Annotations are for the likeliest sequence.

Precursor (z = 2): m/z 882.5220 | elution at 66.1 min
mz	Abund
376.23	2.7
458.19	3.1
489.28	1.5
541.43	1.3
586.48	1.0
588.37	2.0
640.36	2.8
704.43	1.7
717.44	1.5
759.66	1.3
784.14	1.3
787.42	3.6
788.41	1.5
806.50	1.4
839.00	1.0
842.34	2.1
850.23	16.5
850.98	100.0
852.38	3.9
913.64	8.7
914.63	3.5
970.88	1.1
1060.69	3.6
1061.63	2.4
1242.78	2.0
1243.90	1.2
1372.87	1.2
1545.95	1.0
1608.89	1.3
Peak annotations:
- 376.23: y1
- 458.19: b2
- 489.28: y2
- 588.37: y3
- 717.44: y4
- 850.98: b5
- 913.64: y6
- 914.63: y6 isotope
- 1060.69: y7
- 1061.63: y7 isotope
Best match: (+229.16)-VEM(+15.99)VFPVEVLK(+229.16)
How sure: confident, 99%
Also possible: none found
Modifications: a TMT 6/10/11-plex tag on the N-terminus, oxidation on M3 and a TMT 6/10/11-plex tag on K11
Chemical formula: C77[13C]8H140N14[15N]2O21S
Explained intensity: 73%
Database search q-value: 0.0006
Source protein: Uncharacterized protein (PCAL00307_LOCUS4899, A0A7S3ZP72)
Location: 127-137
Taxon: Pelagomonas calceolata

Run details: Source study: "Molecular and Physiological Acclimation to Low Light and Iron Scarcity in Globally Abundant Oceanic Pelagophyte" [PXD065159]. The sample material stems from Pelagomonas calceolata. Experimental condition: strain: CCMP1756; material: cells; medium: Aquil synthetic seawater; mixed conditions: iron replete, deplete and resupply at high and low light, day and night, plus pooled reference; fraction: 4. Cleaved with trypsin. The fragmentation method was CID, and the measurements were made on LTQ Orbitrap Velos. Fragments were measured at unit resolution, so match them within 0.5 m/z.